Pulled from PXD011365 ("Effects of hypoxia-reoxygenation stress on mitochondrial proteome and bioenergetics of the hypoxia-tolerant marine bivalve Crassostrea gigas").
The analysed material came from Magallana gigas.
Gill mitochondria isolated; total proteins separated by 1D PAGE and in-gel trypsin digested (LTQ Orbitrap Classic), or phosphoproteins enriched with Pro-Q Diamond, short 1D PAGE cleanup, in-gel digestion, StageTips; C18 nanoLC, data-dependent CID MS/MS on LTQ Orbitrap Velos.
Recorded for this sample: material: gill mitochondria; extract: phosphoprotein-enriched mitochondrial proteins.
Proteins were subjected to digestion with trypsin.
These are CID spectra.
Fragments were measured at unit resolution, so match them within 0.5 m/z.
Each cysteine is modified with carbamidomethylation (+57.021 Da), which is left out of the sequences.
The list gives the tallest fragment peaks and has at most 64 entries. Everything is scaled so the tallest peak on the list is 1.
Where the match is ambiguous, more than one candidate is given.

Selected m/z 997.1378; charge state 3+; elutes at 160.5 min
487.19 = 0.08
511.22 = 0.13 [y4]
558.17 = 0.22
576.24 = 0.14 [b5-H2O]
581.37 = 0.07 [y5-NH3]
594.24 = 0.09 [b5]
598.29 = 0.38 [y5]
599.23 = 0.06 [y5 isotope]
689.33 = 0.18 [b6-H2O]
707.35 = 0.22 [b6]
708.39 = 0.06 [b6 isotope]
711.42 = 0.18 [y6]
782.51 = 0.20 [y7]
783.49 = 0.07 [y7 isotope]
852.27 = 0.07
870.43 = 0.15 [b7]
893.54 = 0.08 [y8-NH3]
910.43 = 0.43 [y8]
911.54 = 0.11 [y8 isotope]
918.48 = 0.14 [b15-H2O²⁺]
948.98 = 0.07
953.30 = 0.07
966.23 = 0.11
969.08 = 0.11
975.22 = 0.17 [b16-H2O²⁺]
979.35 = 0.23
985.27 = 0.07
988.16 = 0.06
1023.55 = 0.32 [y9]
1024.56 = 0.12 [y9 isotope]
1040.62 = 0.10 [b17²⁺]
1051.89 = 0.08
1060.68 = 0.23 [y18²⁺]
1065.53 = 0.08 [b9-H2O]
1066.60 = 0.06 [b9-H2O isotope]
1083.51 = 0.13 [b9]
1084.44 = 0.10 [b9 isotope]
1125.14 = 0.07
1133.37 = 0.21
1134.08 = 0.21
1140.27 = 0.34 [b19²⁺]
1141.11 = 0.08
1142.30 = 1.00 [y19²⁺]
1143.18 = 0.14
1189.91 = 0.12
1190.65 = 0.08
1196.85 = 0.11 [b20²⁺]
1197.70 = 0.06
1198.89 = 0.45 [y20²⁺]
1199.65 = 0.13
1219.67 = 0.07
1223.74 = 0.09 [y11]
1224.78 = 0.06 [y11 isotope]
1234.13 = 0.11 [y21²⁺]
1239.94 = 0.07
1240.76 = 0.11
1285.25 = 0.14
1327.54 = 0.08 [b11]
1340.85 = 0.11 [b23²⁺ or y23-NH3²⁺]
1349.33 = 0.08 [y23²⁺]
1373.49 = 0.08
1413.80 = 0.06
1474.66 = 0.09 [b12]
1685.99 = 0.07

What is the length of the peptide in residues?
A total of 25 residues.

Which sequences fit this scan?
EYETAIYNVDEFYESLIQAISNSYK
Chance of being right: 99%
Other candidates: nothing close

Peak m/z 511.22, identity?
m/z 511.22 is identified as y4, representing the last 4 residues (NSYK), charge 1+.